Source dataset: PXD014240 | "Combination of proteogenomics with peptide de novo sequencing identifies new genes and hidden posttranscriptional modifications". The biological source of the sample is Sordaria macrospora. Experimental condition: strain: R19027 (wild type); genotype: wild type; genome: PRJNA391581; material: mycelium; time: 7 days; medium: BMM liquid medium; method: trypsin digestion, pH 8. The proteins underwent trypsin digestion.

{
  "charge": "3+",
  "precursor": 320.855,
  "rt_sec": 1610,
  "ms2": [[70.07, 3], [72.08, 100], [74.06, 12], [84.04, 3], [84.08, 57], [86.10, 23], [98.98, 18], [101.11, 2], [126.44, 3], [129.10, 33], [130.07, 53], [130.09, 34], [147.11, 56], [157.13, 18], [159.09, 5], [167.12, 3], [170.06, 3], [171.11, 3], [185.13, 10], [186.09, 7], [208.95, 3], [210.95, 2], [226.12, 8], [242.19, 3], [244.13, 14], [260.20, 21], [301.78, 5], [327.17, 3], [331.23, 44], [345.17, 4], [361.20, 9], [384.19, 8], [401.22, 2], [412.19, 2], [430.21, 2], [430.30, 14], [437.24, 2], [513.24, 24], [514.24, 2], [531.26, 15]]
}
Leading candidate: KDWTVALK [99%]
Share of listed intensity explained: 79%; Cleavages seen: 6 of 7; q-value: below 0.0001; From protein: Uncharacterized protein (SMACR_06077, A0A8S8ZRW3); Species: Sordaria macrospora; Stretches of unproven order: K1-D2
Identified fragments: 72.08 = Imm-V | 74.06 = y1++ | 84.08 = Imm-K-NH3 | 86.10 = Imm-L/I | 101.11 = a1 | 129.10 = y1-H2O | 130.09 = y1-NH3 | 147.11 = y1 | 157.13 = int AL-CO | 159.09 = Imm-W | 171.11 = int VA | 185.13 = int AL | 226.12 = b2-H2O | 242.19 = y2-H2O | 244.13 = b2 | 260.20 = y2 | 331.23 = y3 | 430.21 = b3 | 430.30 = y4 | 513.24 = b4-H2O | 514.24 = b4-NH3 | 531.26 = b4